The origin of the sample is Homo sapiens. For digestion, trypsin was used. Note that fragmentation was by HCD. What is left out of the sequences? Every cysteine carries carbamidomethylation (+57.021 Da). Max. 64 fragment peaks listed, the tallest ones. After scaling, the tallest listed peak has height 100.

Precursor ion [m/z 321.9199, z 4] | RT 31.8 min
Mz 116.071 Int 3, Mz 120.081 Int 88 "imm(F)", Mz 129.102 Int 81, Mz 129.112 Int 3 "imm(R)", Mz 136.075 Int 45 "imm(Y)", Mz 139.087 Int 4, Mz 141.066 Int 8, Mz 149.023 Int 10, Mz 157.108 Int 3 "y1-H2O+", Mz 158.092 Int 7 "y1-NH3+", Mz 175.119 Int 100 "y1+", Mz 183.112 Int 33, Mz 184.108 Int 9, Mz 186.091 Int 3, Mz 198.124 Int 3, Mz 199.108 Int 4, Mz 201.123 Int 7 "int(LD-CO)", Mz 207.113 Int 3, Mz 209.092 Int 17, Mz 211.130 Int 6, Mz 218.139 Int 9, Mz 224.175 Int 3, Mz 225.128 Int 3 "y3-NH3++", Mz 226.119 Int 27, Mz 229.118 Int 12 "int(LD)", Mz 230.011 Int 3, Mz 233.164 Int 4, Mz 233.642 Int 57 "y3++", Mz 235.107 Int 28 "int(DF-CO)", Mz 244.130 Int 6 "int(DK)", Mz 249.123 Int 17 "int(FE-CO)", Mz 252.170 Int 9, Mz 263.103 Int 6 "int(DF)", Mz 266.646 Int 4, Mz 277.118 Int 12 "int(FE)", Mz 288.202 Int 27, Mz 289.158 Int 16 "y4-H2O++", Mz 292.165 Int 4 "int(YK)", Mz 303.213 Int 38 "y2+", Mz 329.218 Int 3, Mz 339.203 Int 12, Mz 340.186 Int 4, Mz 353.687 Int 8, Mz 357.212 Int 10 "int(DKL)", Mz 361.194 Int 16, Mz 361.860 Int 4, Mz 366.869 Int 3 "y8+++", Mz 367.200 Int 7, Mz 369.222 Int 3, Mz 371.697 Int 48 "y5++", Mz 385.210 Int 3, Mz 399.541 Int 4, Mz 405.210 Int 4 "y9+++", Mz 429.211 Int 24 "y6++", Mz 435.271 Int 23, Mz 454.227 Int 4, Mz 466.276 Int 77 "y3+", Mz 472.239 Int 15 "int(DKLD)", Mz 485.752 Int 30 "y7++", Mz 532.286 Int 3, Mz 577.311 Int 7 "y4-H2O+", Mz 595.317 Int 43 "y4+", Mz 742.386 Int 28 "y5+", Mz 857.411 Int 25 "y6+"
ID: ADKLDFEYKR
How sure: very strong, 99%
Molecular formula: C58H89N15O18
Calculated monoisotopic mass: 1283.6510 Da
Precursor mass error: -0.4 ppm
Backbone bonds with an ion: 9 of 9
Source protein: Protein Hook homolog 3 (HOOK3, Q86VS8)
Protein positions: 389-398
Organism: Homo sapiens
Precursor neutral mass: 1283.650 Da
Residues the ladder does not order: none